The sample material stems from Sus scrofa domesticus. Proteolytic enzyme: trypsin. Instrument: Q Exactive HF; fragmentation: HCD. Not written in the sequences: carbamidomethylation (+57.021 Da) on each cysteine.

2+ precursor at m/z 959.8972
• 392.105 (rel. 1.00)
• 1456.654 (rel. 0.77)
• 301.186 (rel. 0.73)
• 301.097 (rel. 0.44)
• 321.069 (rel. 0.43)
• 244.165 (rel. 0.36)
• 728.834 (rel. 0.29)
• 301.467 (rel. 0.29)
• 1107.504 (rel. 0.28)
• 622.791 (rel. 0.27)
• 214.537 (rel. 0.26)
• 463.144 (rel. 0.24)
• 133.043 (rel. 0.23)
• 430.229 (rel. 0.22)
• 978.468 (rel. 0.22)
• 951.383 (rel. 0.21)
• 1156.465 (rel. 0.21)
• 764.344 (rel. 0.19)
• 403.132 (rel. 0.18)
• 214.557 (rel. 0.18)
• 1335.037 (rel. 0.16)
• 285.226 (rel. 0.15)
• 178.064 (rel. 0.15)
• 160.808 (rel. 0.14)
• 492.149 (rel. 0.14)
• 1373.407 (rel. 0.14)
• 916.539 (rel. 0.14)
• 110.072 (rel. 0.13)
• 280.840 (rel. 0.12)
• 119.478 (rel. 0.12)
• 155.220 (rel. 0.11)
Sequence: CCAAPDHEACFAVEGPK
Est. probability: 0.99
Modifications: only the fixed ones | Chemical formula: C79H119N23O27S3 | Theoretical neutral mass: 1917.7808 Da | Mass error: -0.5 ppm | Bond coverage: 9 of 16 | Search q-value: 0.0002 | Precursor neutral mass: 1917.780 Da
Identified fragments:
  110.072 imm H
  133.043 a1
  244.165 y2
  301.186 y3
  321.069 b2
  392.105 b3
  430.229 y4
  463.144 b4
  622.791 y11++
  728.834 y13++
  764.344 y14++
  951.383 precursor-NH3++
  978.468 y9
  1107.504 y10
  1456.654 y13